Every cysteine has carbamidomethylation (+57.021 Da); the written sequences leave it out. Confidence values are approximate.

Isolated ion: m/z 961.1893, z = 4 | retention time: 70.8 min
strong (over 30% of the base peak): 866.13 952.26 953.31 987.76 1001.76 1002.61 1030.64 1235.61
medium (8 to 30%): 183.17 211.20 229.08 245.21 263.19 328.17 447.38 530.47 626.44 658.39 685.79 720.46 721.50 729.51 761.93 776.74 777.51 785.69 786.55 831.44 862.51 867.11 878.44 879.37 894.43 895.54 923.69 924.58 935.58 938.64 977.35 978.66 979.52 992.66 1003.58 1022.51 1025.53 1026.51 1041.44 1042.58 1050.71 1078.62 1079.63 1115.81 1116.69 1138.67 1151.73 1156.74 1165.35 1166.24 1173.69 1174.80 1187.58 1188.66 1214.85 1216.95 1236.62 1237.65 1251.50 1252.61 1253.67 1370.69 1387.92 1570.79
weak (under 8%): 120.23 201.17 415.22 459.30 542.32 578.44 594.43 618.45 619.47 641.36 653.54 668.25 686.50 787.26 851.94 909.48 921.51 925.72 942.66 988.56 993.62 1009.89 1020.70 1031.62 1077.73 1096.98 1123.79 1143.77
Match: AFITHAGSHGVYESICN[Deamidated]GVPMVMM[Oxidation]PLFGDQMDNAK
Est. probability: 0.35
Runners-up: AFITHAGSHGVYESICN[Deamidated]GVPMVM[Oxidation]MPLFGDQMDNAK, 0.30; AFITHAGSHGVYESICN[Deamidated]GVPM[Oxidation]VMMPLFGDQMDNAK, 0.10; AFITHAGSHGVYESICN[Deamidated]GVPMVMMPLFGDQM[Oxidation]DNAK, 0.10
The site of the modification is ambiguous.
Assigned peaks, taking the likeliest candidate: 120.23 -> immonium F; 415.22 -> b4-H2O; 447.38 -> y4; 542.32 -> a5; 578.44 -> y5; 618.45 -> y11²⁺; 641.36 -> b6; 668.25 -> b19³⁺; 685.79 -> b13²⁺; 729.51 -> b14²⁺; 866.13 -> b16²⁺; 878.44 -> y8; 923.69 -> b17²⁺; 952.26 -> b18²⁺; 992.66 -> b19-H2O²⁺; 1001.76 -> b19²⁺; 1025.53 -> y9; 1026.51 -> y9 M+1; 1078.62 -> b11; 1079.63 -> b11 M+1; 1115.81 -> b21²⁺; 1138.67 -> y10; 1165.35 -> b22²⁺; 1235.61 -> y11; 1370.69 -> b13; 1570.79 -> b15

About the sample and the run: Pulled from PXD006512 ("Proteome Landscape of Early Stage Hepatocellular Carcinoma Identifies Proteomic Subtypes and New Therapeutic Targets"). The sample under study is from Homo sapiens. Protease for the digest: trypsin. Run on Orbitrap Fusion, fragmented with HCD. Low-resolution MS/MS; allow 0.5 m/z on fragment masses.